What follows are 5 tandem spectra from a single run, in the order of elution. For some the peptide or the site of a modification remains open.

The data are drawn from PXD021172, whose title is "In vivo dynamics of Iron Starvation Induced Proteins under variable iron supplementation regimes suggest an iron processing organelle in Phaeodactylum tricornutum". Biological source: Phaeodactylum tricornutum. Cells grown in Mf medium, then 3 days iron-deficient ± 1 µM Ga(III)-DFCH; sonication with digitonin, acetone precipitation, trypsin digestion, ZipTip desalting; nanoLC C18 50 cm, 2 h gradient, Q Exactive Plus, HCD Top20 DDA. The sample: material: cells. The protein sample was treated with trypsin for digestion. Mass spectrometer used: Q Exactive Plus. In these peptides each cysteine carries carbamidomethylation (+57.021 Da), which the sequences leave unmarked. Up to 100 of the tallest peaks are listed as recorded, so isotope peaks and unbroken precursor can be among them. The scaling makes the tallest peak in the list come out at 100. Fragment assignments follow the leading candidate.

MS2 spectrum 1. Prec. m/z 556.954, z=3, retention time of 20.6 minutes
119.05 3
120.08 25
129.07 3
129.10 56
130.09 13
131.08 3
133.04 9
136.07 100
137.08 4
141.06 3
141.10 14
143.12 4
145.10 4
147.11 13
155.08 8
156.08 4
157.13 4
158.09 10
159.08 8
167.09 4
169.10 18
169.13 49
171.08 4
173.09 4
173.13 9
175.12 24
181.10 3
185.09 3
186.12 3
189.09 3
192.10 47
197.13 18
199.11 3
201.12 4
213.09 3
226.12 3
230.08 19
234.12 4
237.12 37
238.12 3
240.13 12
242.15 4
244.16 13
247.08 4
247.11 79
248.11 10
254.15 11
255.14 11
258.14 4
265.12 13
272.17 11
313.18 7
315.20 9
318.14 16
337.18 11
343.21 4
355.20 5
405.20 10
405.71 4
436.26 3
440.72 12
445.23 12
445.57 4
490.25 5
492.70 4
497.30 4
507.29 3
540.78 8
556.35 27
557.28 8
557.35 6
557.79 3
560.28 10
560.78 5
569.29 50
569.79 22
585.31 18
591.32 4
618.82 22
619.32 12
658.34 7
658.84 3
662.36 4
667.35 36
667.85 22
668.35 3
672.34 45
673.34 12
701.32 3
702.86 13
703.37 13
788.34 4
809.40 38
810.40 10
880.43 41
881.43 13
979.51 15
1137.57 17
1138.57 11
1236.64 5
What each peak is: nothing assigned
Putative peptide: unknown
Precursor neutral mass: 1667.840 Da

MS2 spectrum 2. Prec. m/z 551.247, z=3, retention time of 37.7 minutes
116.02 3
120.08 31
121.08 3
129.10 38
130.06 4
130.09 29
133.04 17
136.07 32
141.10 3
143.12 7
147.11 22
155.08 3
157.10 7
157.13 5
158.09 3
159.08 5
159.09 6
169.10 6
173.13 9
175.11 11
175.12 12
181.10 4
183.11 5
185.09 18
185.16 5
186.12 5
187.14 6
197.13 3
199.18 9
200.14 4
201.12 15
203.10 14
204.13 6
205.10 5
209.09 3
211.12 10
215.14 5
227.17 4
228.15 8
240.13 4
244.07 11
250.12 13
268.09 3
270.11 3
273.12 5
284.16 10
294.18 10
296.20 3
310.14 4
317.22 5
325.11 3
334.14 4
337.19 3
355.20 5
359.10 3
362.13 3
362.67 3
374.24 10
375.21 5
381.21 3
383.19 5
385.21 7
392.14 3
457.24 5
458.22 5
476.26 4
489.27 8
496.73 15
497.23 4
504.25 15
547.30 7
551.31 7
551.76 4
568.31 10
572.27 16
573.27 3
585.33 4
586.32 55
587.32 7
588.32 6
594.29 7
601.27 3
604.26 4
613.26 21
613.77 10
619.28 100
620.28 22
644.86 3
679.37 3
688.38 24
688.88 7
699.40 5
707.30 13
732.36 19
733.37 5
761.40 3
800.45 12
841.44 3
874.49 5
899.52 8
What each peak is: nothing assigned
Putative peptide: no confident match
Precursor neutral mass: 1650.719 Da

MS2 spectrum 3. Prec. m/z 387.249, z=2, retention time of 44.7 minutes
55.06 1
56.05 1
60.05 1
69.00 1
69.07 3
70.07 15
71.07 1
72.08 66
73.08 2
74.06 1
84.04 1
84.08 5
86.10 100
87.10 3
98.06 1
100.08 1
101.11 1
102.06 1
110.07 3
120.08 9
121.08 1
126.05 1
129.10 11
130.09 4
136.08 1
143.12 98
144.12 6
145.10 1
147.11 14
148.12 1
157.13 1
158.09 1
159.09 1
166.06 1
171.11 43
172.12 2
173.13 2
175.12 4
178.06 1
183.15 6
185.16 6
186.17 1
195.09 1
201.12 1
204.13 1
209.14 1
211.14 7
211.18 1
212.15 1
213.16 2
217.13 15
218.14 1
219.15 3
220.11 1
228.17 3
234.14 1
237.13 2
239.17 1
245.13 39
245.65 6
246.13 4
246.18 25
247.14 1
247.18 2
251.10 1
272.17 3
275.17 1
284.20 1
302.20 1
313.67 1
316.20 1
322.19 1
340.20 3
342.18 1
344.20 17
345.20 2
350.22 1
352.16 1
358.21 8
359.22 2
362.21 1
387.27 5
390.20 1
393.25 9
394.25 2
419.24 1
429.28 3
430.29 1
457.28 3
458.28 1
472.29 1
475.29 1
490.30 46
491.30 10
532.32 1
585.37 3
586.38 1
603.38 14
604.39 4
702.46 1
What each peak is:
* 147.11 = y1
* 246.18 = y2
* 393.25 = y3
* 490.30 = y4
* 245.65 = y4^2
* 603.38 = y5
* 302.20 = y5^2
* 702.46 = y6
* 171.11 = b2
* 284.20 = b3
* 129.10 = y1-H2O
* 130.09 = y1-NH3
* 228.17 = y2-H2O
* 472.29 = y4-H2O
* 143.12 = a2
* 183.15 = IP-CO internal
* 185.16 = VI-CO internal
* 211.14 = IP internal
* 213.16 = VI internal
* 217.13 = PF-CO internal
* 219.15 = FV-CO internal
* 245.13 = PF internal
* 247.14 = FV internal
* 344.20 = PFV internal
* 358.21 = IPF internal
* 457.28 = VIPF internal
* 70.07 = imm. P
* 72.08 = imm. V
* 84.08 = imm. K-NH3
* 86.10 = imm. L/I
* 101.11 = imm. K
* 120.08 = imm. F
* 71.07 = imm. P M+1
* 73.08 = imm. V M+1
* 87.10 = imm. L/I M+1
* 121.08 = imm. F M+1
* 144.12 = a2 M+1
* 148.12 = y1 M+1
* 172.12 = b2 M+1
* 186.17 = VI-CO internal M+1
* 212.15 = IP internal M+1
* 218.14 = PF-CO internal M+1
* 246.13 = PF internal M+1
* 247.18 = y2 M+1
* 345.20 = PFV internal M+1
* 359.22 = IPF internal M+1
* 394.25 = y3 M+1
* 458.28 = VIPF internal M+1
* 491.30 = y4 M+1
* 604.39 = y5 M+1
Putative peptide: AVIPFVK
Confidence: 90%
Bond coverage: 6 of 6
Precursor neutral mass: 772.483 Da

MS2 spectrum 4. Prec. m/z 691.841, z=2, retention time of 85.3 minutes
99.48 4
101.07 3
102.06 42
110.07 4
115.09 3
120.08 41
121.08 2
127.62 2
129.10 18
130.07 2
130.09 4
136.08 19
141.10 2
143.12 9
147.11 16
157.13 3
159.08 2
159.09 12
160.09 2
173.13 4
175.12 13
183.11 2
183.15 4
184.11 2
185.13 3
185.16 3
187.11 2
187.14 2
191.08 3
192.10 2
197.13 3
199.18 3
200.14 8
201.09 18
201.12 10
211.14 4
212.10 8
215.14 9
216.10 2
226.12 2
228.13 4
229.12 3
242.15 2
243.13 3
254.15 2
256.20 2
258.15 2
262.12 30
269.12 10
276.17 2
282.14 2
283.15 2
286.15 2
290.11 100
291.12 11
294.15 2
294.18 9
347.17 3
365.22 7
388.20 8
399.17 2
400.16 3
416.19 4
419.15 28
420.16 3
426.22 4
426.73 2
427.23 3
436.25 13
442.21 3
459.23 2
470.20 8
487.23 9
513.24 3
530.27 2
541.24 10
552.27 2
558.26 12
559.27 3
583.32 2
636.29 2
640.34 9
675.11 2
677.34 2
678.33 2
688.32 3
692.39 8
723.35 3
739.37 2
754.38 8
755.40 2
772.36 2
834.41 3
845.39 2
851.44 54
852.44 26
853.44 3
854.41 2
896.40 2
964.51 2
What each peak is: nothing assigned
Putative peptide: no peptide assigned
Precursor neutral mass: 1381.667 Da

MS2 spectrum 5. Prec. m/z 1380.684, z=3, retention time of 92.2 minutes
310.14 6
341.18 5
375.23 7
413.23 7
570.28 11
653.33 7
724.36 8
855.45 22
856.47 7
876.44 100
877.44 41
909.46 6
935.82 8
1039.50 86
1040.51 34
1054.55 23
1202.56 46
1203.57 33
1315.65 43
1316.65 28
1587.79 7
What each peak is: nothing assigned
Putative peptide: no confident match
Precursor neutral mass: 4139.030 Da